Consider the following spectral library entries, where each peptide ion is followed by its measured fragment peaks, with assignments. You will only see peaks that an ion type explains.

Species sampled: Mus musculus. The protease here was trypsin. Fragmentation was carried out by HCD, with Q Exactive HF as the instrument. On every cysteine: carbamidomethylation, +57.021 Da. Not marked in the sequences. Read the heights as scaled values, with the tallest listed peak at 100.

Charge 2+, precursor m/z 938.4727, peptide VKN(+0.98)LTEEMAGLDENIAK
129.102	100 [y1-H2O+]
859.452	47 [y8+]
930.483	45 [y9+]
1420.659	44 [y13+]
1648.766	40 [y15+]
147.113	36 [y1+]
1190.576	33 [y11+]
1319.613	32 [y12+]
218.150	27 [y2+]
1061.519	26 [y10+]
689.343	22 [y6+]
574.319	19 [y5+]
228.170	18 [b2+]
929.458	16 [p-H2O++]
130.086	16 [y1-NH3+]
343.197	16 [b3+]
1017.497	14 [b9+]
1533.747	14 [y14+]
946.453	13 [b8+]
200.139	13 [y2-H2O+]
ID confidence: very strong, 99%